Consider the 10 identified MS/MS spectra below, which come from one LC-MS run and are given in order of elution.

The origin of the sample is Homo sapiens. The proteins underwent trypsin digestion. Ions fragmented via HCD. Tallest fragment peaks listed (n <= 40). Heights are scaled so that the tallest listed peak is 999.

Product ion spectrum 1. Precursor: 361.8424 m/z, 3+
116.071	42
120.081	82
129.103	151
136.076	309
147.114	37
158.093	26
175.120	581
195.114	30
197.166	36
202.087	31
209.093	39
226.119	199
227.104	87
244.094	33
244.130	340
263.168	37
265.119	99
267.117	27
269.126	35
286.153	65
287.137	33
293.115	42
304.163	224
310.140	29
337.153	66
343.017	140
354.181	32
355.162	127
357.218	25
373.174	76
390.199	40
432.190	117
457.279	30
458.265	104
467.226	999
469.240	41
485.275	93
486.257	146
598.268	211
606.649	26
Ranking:
1) KDQ[Deamidated]IMYER [0.90]
Precursor error: -1.2 ppm
Assigned peaks: 136.076 is imm. Y, 158.093 is y1-NH3, 175.120 is y1, 226.119 is b2-H2O, 227.104 is b2-NH3, 244.130 is b2, 265.119 is YE-CO internal, 286.153 is y2-H2O, 287.137 is y2-NH3, 293.115 is YE internal, 304.163 is y2, 355.162 is b3-H2O, 373.174 is b3, 458.265 is a4, 467.226 is y3, 486.257 is b4, 598.268 is y4

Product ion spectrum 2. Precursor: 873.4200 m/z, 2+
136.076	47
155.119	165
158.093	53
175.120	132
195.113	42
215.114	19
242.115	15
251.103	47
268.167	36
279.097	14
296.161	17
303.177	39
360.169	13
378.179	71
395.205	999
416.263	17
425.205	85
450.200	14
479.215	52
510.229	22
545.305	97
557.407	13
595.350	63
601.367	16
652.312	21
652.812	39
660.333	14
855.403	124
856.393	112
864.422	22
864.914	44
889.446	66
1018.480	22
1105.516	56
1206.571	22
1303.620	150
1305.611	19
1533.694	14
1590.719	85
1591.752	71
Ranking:
1) [Acetyl]-LGTEPTSETQDELQR [0.99]
Precursor error: +8.0 ppm
Assigned peaks: 158.093 is y1-NH3, 175.120 is y1, 195.113 is b2-H2O, 296.161 is b3-H2O, 303.177 is y2, 416.263 is y3, 425.205 is b4-H2O, 545.305 is y4, 652.312 is y11²⁺, 660.333 is y5, 864.422 is p-H2O²⁺, 864.914 is p-NH3²⁺, 889.446 is y7, 1018.480 is y8, 1105.516 is y9, 1206.571 is y10, 1303.620 is y11, 1533.694 is y13, 1590.719 is y14

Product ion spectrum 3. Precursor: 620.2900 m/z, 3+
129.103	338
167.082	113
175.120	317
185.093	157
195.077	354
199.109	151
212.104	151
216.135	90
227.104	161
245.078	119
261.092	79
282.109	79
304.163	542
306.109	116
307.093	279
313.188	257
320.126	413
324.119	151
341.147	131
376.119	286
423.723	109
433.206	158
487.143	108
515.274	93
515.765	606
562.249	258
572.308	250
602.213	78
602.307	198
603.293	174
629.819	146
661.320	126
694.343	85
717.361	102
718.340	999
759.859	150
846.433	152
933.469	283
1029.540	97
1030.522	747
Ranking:
1) NPEMEDLPSKGVQ[Deamidated]EER [0.99]
Precursor error: +3.6 ppm
Assigned peaks: 167.082 is PS-H2O internal, 175.120 is y1, 185.093 is PS internal, 195.077 is b2-NH3, 199.109 is PE-CO internal, 212.104 is b2, 216.135 is SK internal, 227.104 is PE internal, 245.078 is ED internal, 261.092 is EM internal, 304.163 is y2, 313.188 is PSK internal, 324.119 is b3-NH3, 341.147 is b3, 376.119 is MED internal, 423.723 is y7²⁺, 433.206 is y3, 515.765 is y9²⁺, 562.249 is y4, 572.308 is y10²⁺, 602.213 is PEMED internal, 629.819 is y11²⁺, 661.320 is y5, 694.343 is y12²⁺, 718.340 is y6, 759.859 is y13²⁺, 846.433 is y7, 933.469 is y8, 1030.522 is y9

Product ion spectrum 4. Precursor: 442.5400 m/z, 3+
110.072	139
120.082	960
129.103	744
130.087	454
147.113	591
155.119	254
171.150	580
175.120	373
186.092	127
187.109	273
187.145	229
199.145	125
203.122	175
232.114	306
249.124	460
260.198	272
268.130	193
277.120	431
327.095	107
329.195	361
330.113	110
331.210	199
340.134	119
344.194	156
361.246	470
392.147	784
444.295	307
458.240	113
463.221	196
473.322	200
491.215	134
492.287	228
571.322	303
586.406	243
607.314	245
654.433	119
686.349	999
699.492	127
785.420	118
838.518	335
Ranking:
1) FEDVGGNDMTLK [0.99]
Precursor error: +0.9 ppm
Assigned peaks: 120.082 is imm. F, 129.103 is y1-H2O, 130.087 is y1-NH3, 147.113 is y1, 249.124 is a2, 260.198 is y2, 277.120 is b2, 361.246 is y3, 392.147 is b3, 463.221 is a4, 491.215 is b4, 492.287 is y4, 607.314 is y5

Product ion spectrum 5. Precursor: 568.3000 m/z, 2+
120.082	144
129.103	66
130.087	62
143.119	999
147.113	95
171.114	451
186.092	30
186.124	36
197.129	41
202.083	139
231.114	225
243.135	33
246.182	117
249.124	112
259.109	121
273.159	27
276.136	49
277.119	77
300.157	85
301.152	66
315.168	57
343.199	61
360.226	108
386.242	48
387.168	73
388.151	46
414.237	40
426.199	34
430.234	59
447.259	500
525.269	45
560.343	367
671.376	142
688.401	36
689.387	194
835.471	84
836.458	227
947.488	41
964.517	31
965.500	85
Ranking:
1) GLEFQ[Deamidated]ISNVK [0.90]
Precursor error: -5.8 ppm
Assigned peaks: 120.082 is imm. F, 129.103 is y1-H2O, 130.087 is y1-NH3, 143.119 is a2, 147.113 is y1, 171.114 is b2, 202.083 is SN internal, 243.135 is LE internal, 246.182 is y2, 249.124 is EF-CO internal, 259.109 is EF-H2O internal, 277.119 is EF internal, 300.157 is b3, 301.152 is SNV internal, 315.168 is ISN internal, 343.199 is y3-NH3, 360.226 is y3, 414.237 is ISNV internal, 430.234 is y4-NH3, 447.259 is y4, 560.343 is y5, 671.376 is y6-H2O, 689.387 is y6, 836.458 is y7, 947.488 is y8-H2O, 965.500 is y8

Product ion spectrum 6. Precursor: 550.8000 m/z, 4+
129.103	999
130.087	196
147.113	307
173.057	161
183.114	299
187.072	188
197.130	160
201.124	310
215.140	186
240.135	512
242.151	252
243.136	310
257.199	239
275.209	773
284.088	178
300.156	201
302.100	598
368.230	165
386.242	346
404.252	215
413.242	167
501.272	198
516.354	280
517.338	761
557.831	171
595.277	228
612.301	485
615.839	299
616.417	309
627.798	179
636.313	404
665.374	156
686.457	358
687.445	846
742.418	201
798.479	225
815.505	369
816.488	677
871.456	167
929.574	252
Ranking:
1) KKEDLQEVDGEIEAVLQ[Deamidated]KK [0.99]
Precursor error: +3.4 ppm
Assigned peaks: 129.103 is b2²⁺, 130.087 is y1-NH3, 147.113 is y1, 173.057 is DG internal, 187.072 is GE internal, 215.140 is EI-CO internal, 242.151 is LQ internal, 243.136 is EI internal, 257.199 is b2, 275.209 is y2, 284.088 is DGE-H2O internal, 300.156 is GEI internal, 302.100 is DGE internal, 368.230 is b3-H2O, 386.242 is b3, 404.252 is y3, 413.242 is IEAV internal, 501.272 is b4, 517.338 is y4, 615.839 is y11²⁺, 627.798 is b11-NH3²⁺, 636.313 is b11²⁺, 665.374 is y12²⁺, 687.445 is y6, 742.418 is b6, 798.479 is y7-H2O, 816.488 is y7, 871.456 is b7, 929.574 is y8

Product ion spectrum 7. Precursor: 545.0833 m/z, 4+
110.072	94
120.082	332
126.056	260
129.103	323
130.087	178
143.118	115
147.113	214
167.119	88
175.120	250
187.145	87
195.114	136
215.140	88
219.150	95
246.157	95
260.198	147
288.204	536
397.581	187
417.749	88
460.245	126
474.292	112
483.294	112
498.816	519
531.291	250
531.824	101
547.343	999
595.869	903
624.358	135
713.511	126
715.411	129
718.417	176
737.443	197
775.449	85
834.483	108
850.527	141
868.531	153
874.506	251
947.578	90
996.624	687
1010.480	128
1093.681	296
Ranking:
1) LDKTLFVGLPPPADRLAILK [0.90]
Precursor error: +2.6 ppm
Assigned peaks: 120.082 is imm. F, 129.103 is y1-H2O, 130.087 is y1-NH3, 147.113 is y1, 167.119 is PP-CO internal, 187.145 is y3²⁺, 195.114 is PP internal, 215.140 is TL internal, 260.198 is y2, 397.581 is y11³⁺, 498.816 is y9²⁺, 547.343 is y10²⁺, 595.869 is y11²⁺, 713.511 is y6, 718.417 is b6, 874.506 is b8, 996.624 is y9, 1093.681 is y10

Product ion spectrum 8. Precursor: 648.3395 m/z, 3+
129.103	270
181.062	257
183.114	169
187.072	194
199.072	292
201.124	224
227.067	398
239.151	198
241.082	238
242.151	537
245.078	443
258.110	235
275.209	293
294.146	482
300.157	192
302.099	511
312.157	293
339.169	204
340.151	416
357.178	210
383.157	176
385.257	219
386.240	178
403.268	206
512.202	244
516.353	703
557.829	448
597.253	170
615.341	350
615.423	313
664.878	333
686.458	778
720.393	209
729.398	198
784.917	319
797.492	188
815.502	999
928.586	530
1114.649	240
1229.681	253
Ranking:
1) EDLQEVDGEIEAVLQKK [0.99]
Precursor error: +3.7 ppm
Assigned peaks: 129.103 is y1-H2O, 187.072 is GE internal, 227.067 is b2-H2O, 242.151 is LQ internal, 245.078 is b2, 258.110 is QE internal, 275.209 is y2, 300.157 is GEI internal, 302.099 is DGE internal, 340.151 is b3-H2O, 357.178 is DLQ internal, 385.257 is y3-H2O, 386.240 is y3-NH3, 403.268 is y3, 516.353 is y4, 557.829 is y10²⁺, 597.253 is b5-H2O, 615.341 is y11²⁺, 615.423 is y5, 664.878 is y12²⁺, 686.458 is y6, 720.393 is y13-H2O²⁺, 729.398 is y13²⁺, 784.917 is y14-NH3²⁺, 797.492 is y7-H2O, 815.502 is y7, 928.586 is y8, 1114.649 is y10, 1229.681 is y11

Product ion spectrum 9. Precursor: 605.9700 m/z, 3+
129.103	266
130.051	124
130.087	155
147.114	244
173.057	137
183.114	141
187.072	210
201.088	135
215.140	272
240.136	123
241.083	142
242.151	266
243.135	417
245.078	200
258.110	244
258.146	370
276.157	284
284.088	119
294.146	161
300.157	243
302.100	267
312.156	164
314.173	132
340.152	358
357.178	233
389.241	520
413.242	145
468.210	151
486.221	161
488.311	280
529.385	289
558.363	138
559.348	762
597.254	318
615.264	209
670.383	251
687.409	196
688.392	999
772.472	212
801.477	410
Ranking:
1) EDLQEVDGEIEAVLQ[Deamidated]K [0.99]
Precursor error: +5.3 ppm
Assigned peaks: 129.103 is y1-H2O, 130.087 is y1-NH3, 147.114 is y1, 173.057 is DG internal, 187.072 is GE internal, 201.088 is EA internal, 215.140 is EI-CO internal, 242.151 is LQ internal, 243.135 is EI internal, 245.078 is b2, 258.110 is QE internal, 258.146 is y2-H2O, 276.157 is y2, 284.088 is DGE-H2O internal, 300.157 is GEI internal, 302.100 is DGE internal, 314.173 is IEA internal, 340.152 is b3-H2O, 357.178 is DLQ internal, 389.241 is y3, 413.242 is IEAV internal, 468.210 is b4-H2O, 486.221 is b4, 488.311 is y4, 559.348 is y5, 597.254 is b5-H2O, 615.264 is b5, 670.383 is y6-H2O, 688.392 is y6, 801.477 is y7

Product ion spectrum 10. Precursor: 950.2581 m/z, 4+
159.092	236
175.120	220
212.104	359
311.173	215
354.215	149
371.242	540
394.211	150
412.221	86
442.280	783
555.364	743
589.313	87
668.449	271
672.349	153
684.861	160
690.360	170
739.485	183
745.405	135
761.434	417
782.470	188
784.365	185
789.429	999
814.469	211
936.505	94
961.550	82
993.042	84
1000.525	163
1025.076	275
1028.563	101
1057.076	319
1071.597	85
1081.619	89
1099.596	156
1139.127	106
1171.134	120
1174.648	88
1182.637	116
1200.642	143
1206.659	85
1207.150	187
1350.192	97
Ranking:
1) REGFVTVPNVTWADIGALEDIREELTM[Oxidation]AILAPVR [0.99]
Precursor error: +5.6 ppm
Assigned peaks: 159.092 is imm. W, 175.120 is y1, 212.104 is PN internal, 311.173 is VPN internal, 354.215 is y3-NH3, 371.242 is y3, 412.221 is TVPN internal, 442.280 is y4, 555.364 is y5, 589.313 is b5, 668.449 is y6, 672.349 is b6-H2O, 684.861 is b12-H2O²⁺, 690.360 is b6, 739.485 is y7, 761.434 is a7, 782.470 is y14-CH4SO²⁺, 789.429 is b7, 814.469 is y14²⁺, 936.505 is y16²⁺, 993.042 is y17²⁺, 1000.525 is b9, 1025.076 is y19-CH4SO²⁺, 1028.563 is y18²⁺, 1057.076 is y19²⁺, 1071.597 is a10, 1099.596 is b10, 1139.127 is y21-CH4SO²⁺, 1171.134 is y21²⁺, 1174.648 is y22-CH4SO²⁺, 1182.637 is b11-H2O, 1200.642 is b11, 1206.659 is y22²⁺